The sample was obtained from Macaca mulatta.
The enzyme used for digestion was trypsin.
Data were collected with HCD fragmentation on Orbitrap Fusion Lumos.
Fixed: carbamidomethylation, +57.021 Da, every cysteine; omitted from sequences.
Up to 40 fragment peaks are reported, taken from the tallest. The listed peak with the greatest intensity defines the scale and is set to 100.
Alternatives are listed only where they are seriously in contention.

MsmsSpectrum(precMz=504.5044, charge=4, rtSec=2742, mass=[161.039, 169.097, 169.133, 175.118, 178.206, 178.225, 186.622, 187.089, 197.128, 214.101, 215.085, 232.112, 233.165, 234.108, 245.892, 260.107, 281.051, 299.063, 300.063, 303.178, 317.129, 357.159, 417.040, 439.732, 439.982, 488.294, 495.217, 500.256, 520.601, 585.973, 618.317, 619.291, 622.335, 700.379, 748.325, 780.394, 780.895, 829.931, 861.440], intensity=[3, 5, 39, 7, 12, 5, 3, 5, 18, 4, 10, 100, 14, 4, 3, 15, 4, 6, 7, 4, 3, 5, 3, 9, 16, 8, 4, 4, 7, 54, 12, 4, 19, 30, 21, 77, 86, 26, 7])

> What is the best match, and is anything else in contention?
CVPVCGVPREPFEGKQR [99%]

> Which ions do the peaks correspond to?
[(232.112, "a2"), (780.895, "y13++ 13C"), (780.394, "y13++"), (585.973, "y15+++"), (169.133, "int VP-CO"), (700.379, "y12++"), (829.931, "y14++"), (622.335, "y10++"), (197.128, "int VP"), (439.982, "y15++++ 13C"), (260.107, "b2"), (439.732, "y15++++"), (488.294, "y4"), (175.118, "y1"), (520.601, "y13+++"), (357.159, "b3"), (303.178, "y2"), (500.256, "prec-NH3++++"), (317.129, "int VCG")]